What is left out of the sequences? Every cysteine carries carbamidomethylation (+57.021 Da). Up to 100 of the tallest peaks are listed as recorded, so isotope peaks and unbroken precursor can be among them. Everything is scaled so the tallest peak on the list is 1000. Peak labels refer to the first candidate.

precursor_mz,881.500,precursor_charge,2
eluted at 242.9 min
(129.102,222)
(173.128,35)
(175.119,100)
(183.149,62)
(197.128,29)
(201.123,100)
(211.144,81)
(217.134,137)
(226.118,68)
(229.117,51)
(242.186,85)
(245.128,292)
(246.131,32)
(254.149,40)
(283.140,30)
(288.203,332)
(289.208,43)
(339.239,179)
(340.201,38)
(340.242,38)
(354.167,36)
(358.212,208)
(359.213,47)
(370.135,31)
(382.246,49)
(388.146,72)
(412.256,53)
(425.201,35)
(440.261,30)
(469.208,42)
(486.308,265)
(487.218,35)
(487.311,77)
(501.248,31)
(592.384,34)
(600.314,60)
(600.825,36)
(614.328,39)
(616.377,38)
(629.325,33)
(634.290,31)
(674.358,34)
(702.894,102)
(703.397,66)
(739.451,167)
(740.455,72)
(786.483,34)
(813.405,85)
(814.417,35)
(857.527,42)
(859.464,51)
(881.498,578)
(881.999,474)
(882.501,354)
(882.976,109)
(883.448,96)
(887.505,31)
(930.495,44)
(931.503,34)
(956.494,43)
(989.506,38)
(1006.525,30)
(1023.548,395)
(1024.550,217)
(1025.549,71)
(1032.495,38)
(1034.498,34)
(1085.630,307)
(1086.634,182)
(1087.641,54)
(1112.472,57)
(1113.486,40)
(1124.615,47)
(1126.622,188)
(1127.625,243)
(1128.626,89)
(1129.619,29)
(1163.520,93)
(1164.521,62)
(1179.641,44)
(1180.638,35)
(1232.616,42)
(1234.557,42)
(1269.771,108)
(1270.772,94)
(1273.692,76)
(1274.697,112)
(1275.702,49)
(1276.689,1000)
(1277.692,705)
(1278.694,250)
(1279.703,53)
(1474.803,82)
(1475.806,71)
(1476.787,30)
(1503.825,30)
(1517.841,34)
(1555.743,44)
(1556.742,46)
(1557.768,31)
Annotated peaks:
1276.69 y12
1277.69 y12 M+1
881.50 precursor^2
882.00 precursor^2 M+1
1023.55 y9
882.50 precursor^2 M+2
288.20 y2
245.13 b2
486.31 b4
1278.69 y12 M+2
1024.55 y9 M+1
358.21 b3
339.24 internal PLK
739.45 b7
217.13 a2
702.89 y13^2
175.12 y1
201.12 internal DL-CO
242.19 internal LK
813.41 y7
1474.80 b14
211.14 internal PL
487.31 b4 M+1
740.46 b7 M+1
1475.81 b14 M+1
1025.55 y9 M+2
703.40 y13^2 M+1
183.15 internal PL-CO
1279.70 y12 M+3
229.12 internal DL
382.25 internal KPGV
359.21 b3 M+1
1179.64 y11
289.21 y2 M+1
254.15 internal PGV
340.20 b3-H2O
340.24 internal PLK M+1
1180.64 y11 M+1
592.38 internal PLKPGV
629.33 y5
246.13 b2 M+1
1006.53 y9-NH3
197.13 internal VP
Matches:
  FPLKPGVPLPSPEDLR 0.99
Modified residues: none; Molecular formula: C83H132N20O22; Monoisotopic mass: 1760.9825 Da; Share of listed intensity explained: 66%; Bond coverage: 9 of 15; From protein: 1-phosphatidylinositol 4,5-bisphosphate phosphodiesterase beta-2 (PLCB2, Q00722); Location: 440-455; Protein's organism: Homo sapiens; Residues whose order the peaks leave open: F1-P2, G6-V7, P8-L9, P10-S11, P12-D14

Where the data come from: The material is from Homo sapiens. Sample details: material: peripheral blood mononuclear cell nuclear extract; treatment: none (nuclear proteome); extract: nuclear extract, FASP digest; method: label-free, SAX fractionation; fraction: SAX pH 11. The protease used was trypsin. Peptides were fragmented with HCD.